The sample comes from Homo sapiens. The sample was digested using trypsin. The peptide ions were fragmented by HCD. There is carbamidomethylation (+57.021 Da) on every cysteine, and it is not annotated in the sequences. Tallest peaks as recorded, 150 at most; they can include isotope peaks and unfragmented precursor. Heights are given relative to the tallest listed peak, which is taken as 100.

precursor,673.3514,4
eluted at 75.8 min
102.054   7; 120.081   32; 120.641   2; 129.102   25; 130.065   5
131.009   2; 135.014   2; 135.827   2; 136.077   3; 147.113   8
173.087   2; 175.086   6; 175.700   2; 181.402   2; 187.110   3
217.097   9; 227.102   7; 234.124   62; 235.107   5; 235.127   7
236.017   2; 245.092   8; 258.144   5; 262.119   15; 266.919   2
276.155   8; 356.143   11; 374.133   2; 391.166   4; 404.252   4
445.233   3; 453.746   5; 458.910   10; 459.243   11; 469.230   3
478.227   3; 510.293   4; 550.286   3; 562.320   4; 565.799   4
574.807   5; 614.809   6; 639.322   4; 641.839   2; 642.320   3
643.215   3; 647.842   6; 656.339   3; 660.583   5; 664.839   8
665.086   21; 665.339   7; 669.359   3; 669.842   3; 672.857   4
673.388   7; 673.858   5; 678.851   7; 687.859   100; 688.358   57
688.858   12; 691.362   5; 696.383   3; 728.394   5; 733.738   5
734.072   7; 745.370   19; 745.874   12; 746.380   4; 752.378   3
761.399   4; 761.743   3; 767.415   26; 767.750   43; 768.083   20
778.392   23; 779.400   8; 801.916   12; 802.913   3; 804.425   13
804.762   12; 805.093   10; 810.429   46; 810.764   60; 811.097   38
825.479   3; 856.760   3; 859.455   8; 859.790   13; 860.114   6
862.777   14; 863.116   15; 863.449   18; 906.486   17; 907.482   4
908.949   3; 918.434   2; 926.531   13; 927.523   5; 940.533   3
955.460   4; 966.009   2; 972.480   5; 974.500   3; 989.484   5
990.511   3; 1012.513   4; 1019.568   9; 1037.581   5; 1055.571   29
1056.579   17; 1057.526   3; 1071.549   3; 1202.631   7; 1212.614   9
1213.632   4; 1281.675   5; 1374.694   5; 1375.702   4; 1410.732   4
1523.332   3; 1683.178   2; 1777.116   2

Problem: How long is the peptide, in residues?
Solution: Number of residues: 23.

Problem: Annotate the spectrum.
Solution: {"147.113": "y(1)", "276.155": "y(2)", "404.252": "y(3)", "562.320": "y(5)", "691.362": "y(6)", "778.392": "y(7)", "906.486": "y(8)", "453.746": "y(8)(2+)", "1019.568": "y(9)", "510.293": "y(9)(2+)", "574.807": "y(10)(2+)", "639.322": "y(11)(2+)", "1374.694": "y(12)", "687.859": "y(12)(2+)", "458.910": "y(12)(3+)", "745.370": "y(13)(2+)", "801.916": "y(14)(2+)", "908.949": "y(16)(2+)", "733.738": "y(19)(3+)", "767.415": "y(20)(3+)", "810.429": "y(21)(3+)", "859.455": "y(22)(3+)", "262.119": "b(2)", "391.166": "b(3)", "761.399": "b(6)", "129.102": "y(1)-H2O", "258.144": "y(2)-H2O", "445.233": "y(8)-NH3(2+)", "565.799": "y(10)-H2O(2+)", "678.851": "y(12)-H2O(2+)", "245.092": "b(2)-NH3", "374.133": "b(3)-NH3", "972.480": "b(8)-NH3", "1071.549": "b(9)-NH3", "234.124": "a(2)", "227.102": "int(PE)", "356.143": "int(PEE)", "469.230": "int(PEEL)", "102.054": "Imm-E", "120.081": "Imm-F", "235.127": "a(2)+i", "459.243": "y(12)(3+)+i", "688.358": "y(12)(2+)+i", "688.858": "y(12)(2+)+2i", "734.072": "y(19)(3+)+i", "745.874": "y(13)(2+)+i", "746.380": "y(13)(2+)+2i", "767.750": "y(20)(3+)+i", "768.083": "y(20)(3+)+2i", "779.400": "y(7)+i", "810.764": "y(21)(3+)+i", "811.097": "y(21)(3+)+2i", "859.790": "y(22)(3+)+i", "907.482": "y(8)+i", "1375.702": "y(12)+i"}

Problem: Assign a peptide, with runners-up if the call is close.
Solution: NFETLRIDVLDPEELKSESAKEK - 99%

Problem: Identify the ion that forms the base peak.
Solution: The peak at m/z 687.859 is the ion y(12)(2+), which here means the last 12 residues (PEELKSESAKEK), charge 2+.